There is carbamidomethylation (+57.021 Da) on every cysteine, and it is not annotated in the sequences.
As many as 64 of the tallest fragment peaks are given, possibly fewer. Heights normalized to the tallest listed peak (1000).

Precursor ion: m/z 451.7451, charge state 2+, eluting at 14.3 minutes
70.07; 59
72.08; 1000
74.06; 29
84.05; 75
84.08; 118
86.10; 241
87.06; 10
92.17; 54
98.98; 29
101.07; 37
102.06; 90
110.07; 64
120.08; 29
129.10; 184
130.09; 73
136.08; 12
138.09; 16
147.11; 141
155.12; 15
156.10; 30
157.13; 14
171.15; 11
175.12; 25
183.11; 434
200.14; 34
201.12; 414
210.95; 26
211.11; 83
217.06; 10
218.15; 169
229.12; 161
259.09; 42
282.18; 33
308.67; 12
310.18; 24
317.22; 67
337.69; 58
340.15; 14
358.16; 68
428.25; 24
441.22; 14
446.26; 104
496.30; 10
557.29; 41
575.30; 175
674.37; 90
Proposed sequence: EVVEEVAK (0.99)
Chemical formula: C39H67N9O15 | Precursor mass error: -0.0 ppm | Share of listed intensity explained: 73% | Backbone bonds with an ion: 6 of 7 | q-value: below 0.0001 | From protein: 3-isopropylmalate dehydrogenase (leuB, B6ELJ9) | Location: 208-215 | Taxon: Aliivibrio salmonicida | Precursor neutral mass: 901.476 Da | Stretches of unproven order: E1-V2
Fragment matches: immonium V = 72.08 | a2+ = 201.12 | y1-H2O+ = 129.10 | y5+ = 575.30 | y2+ = 218.15 | b2+ = 229.12 | y1+ = 147.11 | immonium K-NH3 = 84.08 | y4+ = 446.26 | a1+ = 102.06 | y6+ = 674.37 | b2-H2O+ = 211.11 | immonium E-H2O = 84.05 | y1-NH3+ = 130.09 | VEE internal = 358.16 | y3+ = 317.22 | y6++ = 337.69 | EE internal = 259.09 | y5-H2O+ = 557.29 | y2-H2O+ = 200.14 | y4-H2O+ = 428.25 | b3-H2O+ = 310.18 | VEE-H2O internal = 340.15

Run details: Derived from Aliivibrio salmonicida LFI1238. Enzymatic digestion was performed using trypsin. Instrument and fragmentation method: Q Exactive, HCD.